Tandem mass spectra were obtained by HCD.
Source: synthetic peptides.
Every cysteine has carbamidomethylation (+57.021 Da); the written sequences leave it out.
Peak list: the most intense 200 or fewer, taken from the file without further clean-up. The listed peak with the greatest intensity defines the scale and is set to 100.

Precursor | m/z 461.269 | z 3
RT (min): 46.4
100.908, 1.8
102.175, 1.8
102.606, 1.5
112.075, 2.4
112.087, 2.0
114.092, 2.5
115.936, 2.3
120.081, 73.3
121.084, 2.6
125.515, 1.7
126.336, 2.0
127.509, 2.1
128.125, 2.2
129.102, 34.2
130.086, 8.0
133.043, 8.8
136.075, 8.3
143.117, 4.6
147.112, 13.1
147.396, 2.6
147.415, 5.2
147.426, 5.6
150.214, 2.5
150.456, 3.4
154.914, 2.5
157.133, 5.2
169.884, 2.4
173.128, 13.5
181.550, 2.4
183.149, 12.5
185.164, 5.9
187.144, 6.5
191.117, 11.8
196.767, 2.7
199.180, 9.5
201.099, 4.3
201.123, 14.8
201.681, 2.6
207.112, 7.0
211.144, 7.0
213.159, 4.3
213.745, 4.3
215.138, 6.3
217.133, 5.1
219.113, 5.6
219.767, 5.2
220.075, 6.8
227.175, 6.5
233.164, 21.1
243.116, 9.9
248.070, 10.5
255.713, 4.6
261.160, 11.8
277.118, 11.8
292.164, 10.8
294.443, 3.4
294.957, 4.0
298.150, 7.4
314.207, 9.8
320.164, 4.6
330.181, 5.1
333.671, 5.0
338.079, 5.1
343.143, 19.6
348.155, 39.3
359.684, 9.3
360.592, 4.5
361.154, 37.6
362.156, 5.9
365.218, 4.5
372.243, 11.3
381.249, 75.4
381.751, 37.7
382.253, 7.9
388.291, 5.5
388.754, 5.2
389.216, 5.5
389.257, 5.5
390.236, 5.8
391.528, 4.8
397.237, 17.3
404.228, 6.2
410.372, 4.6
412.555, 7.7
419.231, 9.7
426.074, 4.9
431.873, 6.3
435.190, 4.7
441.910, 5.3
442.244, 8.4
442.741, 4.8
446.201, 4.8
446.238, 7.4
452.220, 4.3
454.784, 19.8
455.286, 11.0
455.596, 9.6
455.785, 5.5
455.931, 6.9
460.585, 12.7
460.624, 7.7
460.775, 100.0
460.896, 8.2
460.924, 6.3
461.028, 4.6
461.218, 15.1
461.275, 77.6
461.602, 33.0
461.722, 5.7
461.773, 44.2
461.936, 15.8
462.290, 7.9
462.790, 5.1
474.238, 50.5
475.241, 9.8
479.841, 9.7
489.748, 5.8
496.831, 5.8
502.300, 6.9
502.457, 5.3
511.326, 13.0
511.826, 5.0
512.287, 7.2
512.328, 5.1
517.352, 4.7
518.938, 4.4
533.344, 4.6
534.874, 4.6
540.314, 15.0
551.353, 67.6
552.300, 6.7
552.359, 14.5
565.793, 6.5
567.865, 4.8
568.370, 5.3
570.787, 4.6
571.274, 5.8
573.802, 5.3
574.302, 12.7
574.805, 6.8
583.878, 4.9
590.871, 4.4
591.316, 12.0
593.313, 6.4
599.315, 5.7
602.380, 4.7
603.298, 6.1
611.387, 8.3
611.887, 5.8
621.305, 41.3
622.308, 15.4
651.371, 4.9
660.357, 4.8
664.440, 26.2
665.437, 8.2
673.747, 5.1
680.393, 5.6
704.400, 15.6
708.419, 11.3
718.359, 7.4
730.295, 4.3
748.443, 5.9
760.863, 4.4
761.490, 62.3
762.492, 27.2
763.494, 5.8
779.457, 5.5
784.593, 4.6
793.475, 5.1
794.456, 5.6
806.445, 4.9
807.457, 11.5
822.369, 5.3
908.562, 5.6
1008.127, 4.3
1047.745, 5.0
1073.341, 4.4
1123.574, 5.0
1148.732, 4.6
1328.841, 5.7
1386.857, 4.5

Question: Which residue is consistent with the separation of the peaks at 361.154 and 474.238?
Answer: The interval measures 113.084 and matches leucine or isoleucine (L/I), residue mass 113.084.

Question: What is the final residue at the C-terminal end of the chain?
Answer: Residue: lysine (K).

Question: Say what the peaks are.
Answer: 147.112 (y1 +K) | 388.291 (y3 +KI) | 551.353 (y4 +Y) | 664.440 (y5 +I) | 761.490 (y6 +P) | 381.249 (y6^2+) | 908.562 (y7 +F) | 454.784 (y7^2+) | 511.326 (y8^2+ +L) | 567.865 (y9^2+ +L) | 611.387 (y10^2+ +S) | 248.070 (b2 +CS) | 361.154 (b3 +L) | 474.238 (b4 +L) | 621.305 (b5 +F) | 718.359 (b6 +P) | 129.102 (y1-H2O) | 130.086 (y1-NH3) | 533.344 (y4-H2O) | 602.380 (y10-H2O^2+) | 343.143 (b3-H2O) | 603.298 (b5-H2O) | 133.043 (a1) | 220.075 (a2) | 593.313 (a5) | 455.596 (precursor-NH3^3+) | 173.128 (int SL-CO) | 183.149 (int PI-CO) | 199.180 (int LL-CO) | 201.123 (int SL) | 211.144 (int PI) | 227.175 (int LL) | 233.164 (int LF-CO) | 261.160 (int LF) | 292.164 (int YK) | 314.207 (int SLL) | 461.275 (int SLLF) | 502.300 (int PIYK) | 120.081 (immonium F) | 136.075 (immonium Y) | 121.084 (immonium F iso1) | 362.156 (b3 iso1) | 381.751 (y6^2+ iso1) | 382.253 (y6^2+ iso2) | 455.286 (y7^2+ iso1) | 455.785 (y7^2+ iso2) | 455.931 (precursor-NH3^3+ iso1) | 475.241 (b4 iso1) | 511.826 (y8^2+ iso1) | 512.328 (y8^2+ iso2) | 552.359 (y4 iso1) | 568.370 (y9^2+ iso1) | 611.887 (y10^2+ iso1) | 622.308 (b5 iso1) | 762.492 (y6 iso1) | 763.494 (y6 iso2)

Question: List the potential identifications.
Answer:
#1 CSLLFPIYKIK	99%

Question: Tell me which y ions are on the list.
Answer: y1, y3, y4, y5, y6, y7, y8, y9 and y10.

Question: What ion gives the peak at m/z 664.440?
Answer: The peak at m/z 664.440 is assigned to y5, which represents the last 5 residues (IYKIK), charge 1+.

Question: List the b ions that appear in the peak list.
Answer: b2, b3, b4, b5 and b6.